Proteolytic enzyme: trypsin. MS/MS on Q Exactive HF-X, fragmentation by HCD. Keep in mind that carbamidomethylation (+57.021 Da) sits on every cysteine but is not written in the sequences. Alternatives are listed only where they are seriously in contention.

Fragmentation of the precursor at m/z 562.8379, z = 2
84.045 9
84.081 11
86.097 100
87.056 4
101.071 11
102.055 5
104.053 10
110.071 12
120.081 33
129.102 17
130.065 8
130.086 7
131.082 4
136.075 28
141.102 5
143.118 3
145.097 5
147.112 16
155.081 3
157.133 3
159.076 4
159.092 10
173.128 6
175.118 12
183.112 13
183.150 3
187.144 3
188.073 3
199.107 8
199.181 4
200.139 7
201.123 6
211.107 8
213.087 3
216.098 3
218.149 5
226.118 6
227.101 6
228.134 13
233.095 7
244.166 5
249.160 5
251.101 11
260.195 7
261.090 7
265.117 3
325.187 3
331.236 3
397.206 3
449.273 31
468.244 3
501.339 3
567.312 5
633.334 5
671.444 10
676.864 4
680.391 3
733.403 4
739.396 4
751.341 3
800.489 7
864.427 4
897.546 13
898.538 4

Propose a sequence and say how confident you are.
1. LNPEGLAVLAK [secure]

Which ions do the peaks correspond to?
{"Imm-E-H2O": 84.045, "Imm-K-NH3": 84.081, "Imm-L/I": 86.097, "Imm-N": 87.056, "Imm-E": 102.055, "y1-H2O+": 129.102, "y1-NH3+": 130.086, "y1+": 147.112, "int PE-CO": 199.107, "a2+": 200.139, "y2-NH3+": 201.123, "b2-NH3+": 211.107, "y2+": 218.149, "int PE": 227.101, "b2+": 228.134, "b3+": 325.187, "y3+": 331.236, "int PEGL": 397.206, "y9++": 449.273, "int PEGLA": 468.244, "y5+": 501.339, "int PEGLAV": 567.312, "y7+": 671.444, "y8+": 800.489, "y9+": 897.546}

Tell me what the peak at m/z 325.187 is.
The peak at m/z 325.187 belongs to b3+, i.e. the first 3 residues (LNP), charge 1+.

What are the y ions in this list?
y1, y2, y3, y5, y7, y8 and y9.

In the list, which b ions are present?
b2 and b3.